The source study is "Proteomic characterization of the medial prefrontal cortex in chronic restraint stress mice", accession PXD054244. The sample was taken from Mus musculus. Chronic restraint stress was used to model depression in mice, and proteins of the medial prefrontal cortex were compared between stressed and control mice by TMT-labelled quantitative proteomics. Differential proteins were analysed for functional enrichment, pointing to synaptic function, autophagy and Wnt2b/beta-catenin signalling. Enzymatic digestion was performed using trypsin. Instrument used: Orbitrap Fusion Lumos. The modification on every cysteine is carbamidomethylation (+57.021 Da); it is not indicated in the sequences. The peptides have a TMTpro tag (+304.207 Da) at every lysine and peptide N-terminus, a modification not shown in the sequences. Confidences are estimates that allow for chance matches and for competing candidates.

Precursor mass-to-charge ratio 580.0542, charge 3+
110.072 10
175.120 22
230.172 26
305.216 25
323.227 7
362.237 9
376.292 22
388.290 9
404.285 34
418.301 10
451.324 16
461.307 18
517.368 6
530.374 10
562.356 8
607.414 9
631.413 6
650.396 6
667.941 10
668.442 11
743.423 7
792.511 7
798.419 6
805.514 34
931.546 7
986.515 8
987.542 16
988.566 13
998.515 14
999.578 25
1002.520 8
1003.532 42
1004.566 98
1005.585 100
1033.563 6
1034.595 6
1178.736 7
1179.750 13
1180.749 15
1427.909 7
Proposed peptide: VPKPTGVK
Posterior probability: 0.95
Modified residues: only the fixed ones
Bond coverage: 4 of 7
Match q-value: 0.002
From protein: Serine/threonine-protein kinase MRCK beta (Cdc42bpb, Q7TT50)
Order not fixed by the main ion series: P2-K3, P4-T5, G6-V7
What each peak is:
y1 451.324
y3 607.414
y5 805.514
y7++ 667.941
b1 404.285
a1 376.292
intact tag 305.216
y7++ M+1 668.442